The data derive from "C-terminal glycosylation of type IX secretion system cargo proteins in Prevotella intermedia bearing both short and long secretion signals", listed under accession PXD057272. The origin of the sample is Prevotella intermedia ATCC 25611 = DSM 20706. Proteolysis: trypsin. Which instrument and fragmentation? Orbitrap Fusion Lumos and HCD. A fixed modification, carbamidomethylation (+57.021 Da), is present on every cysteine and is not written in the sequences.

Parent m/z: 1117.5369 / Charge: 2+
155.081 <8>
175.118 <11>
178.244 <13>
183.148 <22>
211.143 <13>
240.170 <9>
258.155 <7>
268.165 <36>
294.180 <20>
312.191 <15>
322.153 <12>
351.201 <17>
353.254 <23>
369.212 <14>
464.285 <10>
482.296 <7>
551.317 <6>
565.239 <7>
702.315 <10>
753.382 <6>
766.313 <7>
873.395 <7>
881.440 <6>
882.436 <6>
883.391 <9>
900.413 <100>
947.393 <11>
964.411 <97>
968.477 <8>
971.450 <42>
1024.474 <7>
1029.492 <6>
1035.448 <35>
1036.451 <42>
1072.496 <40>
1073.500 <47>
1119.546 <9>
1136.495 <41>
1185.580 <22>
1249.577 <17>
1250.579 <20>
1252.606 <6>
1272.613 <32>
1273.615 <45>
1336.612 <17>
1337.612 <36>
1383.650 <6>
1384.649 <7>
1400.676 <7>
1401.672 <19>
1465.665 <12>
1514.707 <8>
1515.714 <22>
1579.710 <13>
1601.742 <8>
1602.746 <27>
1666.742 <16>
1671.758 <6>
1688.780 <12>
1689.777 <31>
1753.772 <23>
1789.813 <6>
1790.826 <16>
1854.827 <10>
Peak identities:
y1 +R	175.12
y2 +M(ox)	322.15
y4 +NE	565.24
y6 +SN	766.31
y8 +PT	964.41
y9 +A	1035.45
y10 +T	1136.50
y11 +L	1249.58
y12 +S	1336.61
b3 +LGP	268.17
b5 +LT	482.30
y2-CH4SO	258.16
y6-CH4SO	702.32
y8-CH4SO	900.41
y8-NH3	947.39
y9-CH4SO	971.45
y10-CH4SO	1072.50
y11-CH4SO	1185.58
y12-CH4SO	1272.61
y13-CH4SO	1400.68
y14-CH4SO	1514.71
y15-CH4SO	1601.74
y16-CH4SO	1688.78
y17-CH4SO	1789.81
b5-H2O	464.29
b6-H2O	551.32
b8-NH3	753.38
b9-NH3	881.44
a3	240.17
PLT-H2O internal	294.18
PLT internal	312.19
GPLT internal	369.21
b9-NH3 isotope	882.44
y9 isotope	1036.45
y10-CH4SO isotope	1073.50
y11 isotope	1250.58
y12-CH4SO isotope	1273.62
First choice: LGPLTSSNQSLTAPTSNNEM(ox)R
Chance of being right: 95%
Next best: none close
Modifications: oxidation on M20 | Theoretical neutral mass: 2233.0645 Da | Mass error: -2.3 ppm | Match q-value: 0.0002 | Stretches of unproven order: L1-P3, L4-T5, S6-Q9, P14-T15, S16-N17, N18-E19